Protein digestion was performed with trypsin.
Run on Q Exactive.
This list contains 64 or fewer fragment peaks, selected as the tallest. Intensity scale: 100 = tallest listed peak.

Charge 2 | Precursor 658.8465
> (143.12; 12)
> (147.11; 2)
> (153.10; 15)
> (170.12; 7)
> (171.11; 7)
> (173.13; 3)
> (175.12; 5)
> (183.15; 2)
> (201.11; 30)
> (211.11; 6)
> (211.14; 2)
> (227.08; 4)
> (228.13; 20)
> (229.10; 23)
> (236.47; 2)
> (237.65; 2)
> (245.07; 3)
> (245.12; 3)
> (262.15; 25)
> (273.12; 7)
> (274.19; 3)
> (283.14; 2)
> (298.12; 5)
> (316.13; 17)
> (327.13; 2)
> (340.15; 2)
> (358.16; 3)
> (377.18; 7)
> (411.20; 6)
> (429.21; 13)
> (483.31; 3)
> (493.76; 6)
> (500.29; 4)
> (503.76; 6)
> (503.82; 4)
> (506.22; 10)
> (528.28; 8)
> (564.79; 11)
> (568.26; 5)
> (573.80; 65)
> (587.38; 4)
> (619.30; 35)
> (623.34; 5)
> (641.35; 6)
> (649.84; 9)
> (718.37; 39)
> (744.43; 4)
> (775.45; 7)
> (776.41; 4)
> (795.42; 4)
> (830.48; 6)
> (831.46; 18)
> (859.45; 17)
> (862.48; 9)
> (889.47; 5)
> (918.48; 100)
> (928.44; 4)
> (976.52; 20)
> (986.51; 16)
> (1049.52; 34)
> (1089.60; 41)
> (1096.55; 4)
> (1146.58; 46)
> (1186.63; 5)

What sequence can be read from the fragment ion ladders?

The neutral mass of the precursor (m/z 658.8465, 2+) is 1315.678 Da.

y series (read from the C-terminus; start 19.018, water plus a proton):
y1 175.12: +156.10 = R
y2 262.15: +87.03 = S
y3 377.18: +115.03 = D
y4 506.22: +129.04 = E
y5 619.30: +113.08 = L/I
y6 718.37: +99.07 = V
y7 831.46: +113.09 = L/I
y8 918.48: +87.02 = S
y9 1049.52: +131.04 = M
y10 1146.58: +97.06 = P
MH+ minus the last y ion: 170.11 = a gap that fits A + V, or G + L/I (order open)

Sequence with mass gaps: [gap 170.11]PMSLVLEDSR. Any L could be I.

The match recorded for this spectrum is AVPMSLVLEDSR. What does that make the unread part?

170.11 = AV (calculated 170.106)
Whole peptide: calculated 1315.681 Da, measured 1315.678.

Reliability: very strong
Fragment ions:
a2 143.12
b2-H2O 153.10
b2 171.11
y1 175.12
internal PM-CO 201.11
internal PM 229.10
internal ED 245.07
y2-NH3 245.12
y2 262.15
internal PMS-H2O 298.12
internal PMS 316.13
internal LED-H2O 340.15
internal LED 358.16
y3 377.18
internal PMSL 429.21
y4 506.22
internal PMSLV 528.28
y10-H2O(2+) 564.79
y10(2+) 573.80
y5 619.30
precursor-H2O(2+) 649.84
y6 718.37
y7 831.46
y8 918.48
y9 1049.52
y10 1146.58